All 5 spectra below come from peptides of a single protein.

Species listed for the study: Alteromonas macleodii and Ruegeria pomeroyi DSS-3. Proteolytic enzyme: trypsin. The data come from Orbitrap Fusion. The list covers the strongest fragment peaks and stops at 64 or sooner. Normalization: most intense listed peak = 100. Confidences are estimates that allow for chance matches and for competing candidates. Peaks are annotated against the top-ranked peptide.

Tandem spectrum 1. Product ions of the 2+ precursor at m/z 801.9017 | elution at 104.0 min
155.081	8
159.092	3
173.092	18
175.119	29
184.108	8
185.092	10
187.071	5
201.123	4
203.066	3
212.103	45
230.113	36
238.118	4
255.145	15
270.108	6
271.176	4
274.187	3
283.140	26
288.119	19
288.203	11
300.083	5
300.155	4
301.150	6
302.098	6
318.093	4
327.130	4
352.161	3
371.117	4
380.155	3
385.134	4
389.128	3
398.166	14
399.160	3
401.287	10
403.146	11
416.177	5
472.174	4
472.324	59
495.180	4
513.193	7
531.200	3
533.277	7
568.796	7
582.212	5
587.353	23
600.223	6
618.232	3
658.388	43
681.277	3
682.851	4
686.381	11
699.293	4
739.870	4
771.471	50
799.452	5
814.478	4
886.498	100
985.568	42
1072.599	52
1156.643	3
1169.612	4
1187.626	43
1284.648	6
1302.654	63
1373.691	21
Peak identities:
y1 175.119
y2 288.203
y3 401.287
y4 472.324
y5 587.353
y6 658.388
y7 771.471
y8 886.498
y9 985.568
y10 1072.599
y11 1187.626
y12 1302.654
y13 1373.691
b3 230.113
b4 301.150
b5 416.177
b6 531.200
b7 618.232
y2-NH3 271.176
y11-H2O 1169.612
y12-H2O 1284.648
b3-H2O 212.103
b4-H2O 283.140
b5-H2O 398.166
b6-H2O 513.193
b7-H2O 600.223
b8-H2O 699.293
int(AT-H2O) 155.081
int(AT) 173.092
int(AD) 187.071
int(DS) 203.066
int(TAD-H2O) 270.108
int(TAD) 288.119
int(DDS-H2O) 300.083
int(DLA) 300.155
int(ADD) 302.098
int(DDS) 318.093
int(ADDS) 389.128
int(TADD) 403.146
Best match: GATADDSVDLADALIR (confidence 99%)

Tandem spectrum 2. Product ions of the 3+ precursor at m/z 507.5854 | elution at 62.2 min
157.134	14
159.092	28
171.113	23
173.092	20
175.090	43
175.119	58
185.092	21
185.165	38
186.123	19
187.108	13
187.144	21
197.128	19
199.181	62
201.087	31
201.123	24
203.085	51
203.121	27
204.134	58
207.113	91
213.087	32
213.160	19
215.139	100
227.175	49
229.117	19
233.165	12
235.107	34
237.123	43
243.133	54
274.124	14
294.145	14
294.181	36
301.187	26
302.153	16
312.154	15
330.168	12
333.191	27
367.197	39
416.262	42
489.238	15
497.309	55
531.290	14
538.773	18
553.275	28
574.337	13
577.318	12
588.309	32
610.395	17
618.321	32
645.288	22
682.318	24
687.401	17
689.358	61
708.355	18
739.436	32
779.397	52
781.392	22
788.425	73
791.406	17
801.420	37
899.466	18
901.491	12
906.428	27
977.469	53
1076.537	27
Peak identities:
y2 333.191
y6 791.406
y7 906.428
y8 977.469
y8++ 489.238
y9 1076.537
y9++ 538.773
b2 243.133
a2 215.139
imm. W 159.092
Best match: LEAMVADSNKEWK (confidence 99%)
Apparently also in the isolation window: LC(cam)EIPVGPK (2+), giving b2 274.124, y3 301.187, y5 497.309, y6 610.395, y7 739.436, y8 899.466

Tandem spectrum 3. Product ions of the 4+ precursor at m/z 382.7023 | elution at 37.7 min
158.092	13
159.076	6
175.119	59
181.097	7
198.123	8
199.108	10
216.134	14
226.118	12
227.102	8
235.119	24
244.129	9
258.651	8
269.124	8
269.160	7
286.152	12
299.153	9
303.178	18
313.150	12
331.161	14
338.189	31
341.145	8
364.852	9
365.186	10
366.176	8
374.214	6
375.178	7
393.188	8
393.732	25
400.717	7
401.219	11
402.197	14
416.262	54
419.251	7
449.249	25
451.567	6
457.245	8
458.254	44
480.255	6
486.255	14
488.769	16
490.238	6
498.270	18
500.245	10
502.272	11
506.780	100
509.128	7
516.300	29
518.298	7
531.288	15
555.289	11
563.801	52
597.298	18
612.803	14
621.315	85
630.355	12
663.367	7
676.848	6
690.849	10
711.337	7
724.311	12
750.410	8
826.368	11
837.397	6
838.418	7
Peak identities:
y1 175.119
y2 303.178
y3 416.262
y4 531.288
y5 630.355
y6++ 393.732
y7++ 458.254
y8++ 506.780
y8+++ 338.189
y9++ 563.801
y10++ 621.315
y11+++ 457.245
y12+++ 486.255
b2 159.076
b4 402.197
y1-NH3 158.092
y2-NH3 286.152
y7-H2O++ 449.249
y8-NH3++ 498.270
y9-NH3++ 555.289
y10-NH3++ 612.803
y11-NH3++ 676.848
b3-H2O 269.160
int(SK-H2O) 198.123
int(PE-CO) 199.108
int(SK) 216.134
int(PE) 227.102
int(KD) 244.129
int(SKD-H2O) 313.150
int(SKD) 331.161
int(NPE) 341.145
int(ERVD) 500.245
int(PERVD) 597.298
Best match: ASKDNPERVDLQR (confidence 99%)
Apparently also in the isolation window: SHRNDGGLIAGAQAR (4+), giving y3 374.214, y5 502.272, b7 724.311, b8 837.397

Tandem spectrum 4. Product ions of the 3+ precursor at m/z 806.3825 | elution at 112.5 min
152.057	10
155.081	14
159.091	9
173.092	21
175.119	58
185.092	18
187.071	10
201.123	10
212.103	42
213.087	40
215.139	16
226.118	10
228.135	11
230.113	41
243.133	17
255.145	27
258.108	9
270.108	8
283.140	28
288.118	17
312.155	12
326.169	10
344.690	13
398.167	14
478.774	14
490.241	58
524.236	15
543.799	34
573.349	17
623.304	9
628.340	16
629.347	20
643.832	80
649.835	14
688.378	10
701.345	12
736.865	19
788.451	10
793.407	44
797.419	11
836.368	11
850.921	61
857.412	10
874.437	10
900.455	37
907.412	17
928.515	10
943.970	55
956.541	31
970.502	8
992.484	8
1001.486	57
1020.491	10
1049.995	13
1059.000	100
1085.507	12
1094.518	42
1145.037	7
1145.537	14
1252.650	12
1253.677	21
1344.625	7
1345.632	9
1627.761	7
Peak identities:
y1 175.119
y3 490.241
y10++ 643.832
y11++ 701.345
y12++ 736.865
y13++ 793.407
y14++ 850.921
y15++ 900.455
y16++ 943.970
y17++ 1001.486
y18++ 1059.000
y19++ 1094.518
y20++ 1145.037
b3 230.113
y8-NH3 1085.507
y17-H2O++ 992.484
y18-H2O++ 1049.995
b3-H2O 212.103
b4-H2O 283.140
b5-H2O 398.167
int(AT-H2O) 155.081
int(AT) 173.092
int(AD) 187.071
int(ADA) 258.108
int(TAD-H2O) 270.108
int(TAD) 288.118
imm. W 159.091
y20++ 13C 1145.537
Best match: GATADDSVDLADALIRNNDWER (confidence 99%)

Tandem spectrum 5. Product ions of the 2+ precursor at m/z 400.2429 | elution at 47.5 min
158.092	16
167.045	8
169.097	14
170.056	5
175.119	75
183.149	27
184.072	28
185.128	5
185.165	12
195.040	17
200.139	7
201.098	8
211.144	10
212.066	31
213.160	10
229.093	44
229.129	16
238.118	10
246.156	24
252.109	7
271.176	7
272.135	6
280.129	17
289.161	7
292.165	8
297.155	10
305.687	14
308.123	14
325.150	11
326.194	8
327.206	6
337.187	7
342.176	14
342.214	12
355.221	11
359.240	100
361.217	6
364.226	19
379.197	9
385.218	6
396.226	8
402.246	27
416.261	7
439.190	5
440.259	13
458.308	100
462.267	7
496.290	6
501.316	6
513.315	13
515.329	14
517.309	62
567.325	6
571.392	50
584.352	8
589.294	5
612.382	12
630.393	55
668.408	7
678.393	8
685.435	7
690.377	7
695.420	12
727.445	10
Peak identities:
y1 175.119
y2 246.156
y3 359.240
y4 458.308
y5 571.392
y6 685.435
b2 229.093
b3 342.176
y1-NH3 158.092
y2-NH3 229.129
y3-NH3 342.214
y6-NH3 668.408
b2-NH3 212.066
b3-NH3 325.150
a2 201.098
int(LA) 185.128
int(LV-CO) 185.165
int(LV) 213.160
Best match: NNLVLAR (confidence 99%)

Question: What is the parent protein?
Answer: Lipoprotein, putative (SPO3094, Q5LNV9, Ruegeria pomeroyi).

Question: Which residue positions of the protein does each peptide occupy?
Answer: ASKDNPERVDLQR (63-75), GATADDSVDLADALIR (102-117), GATADDSVDLADALIRNNDWER (102-123), LEAMVADSNKEWK (143-155), NNLVLAR (210-216).

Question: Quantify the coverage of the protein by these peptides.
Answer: Covered residues: 55/282 (20%).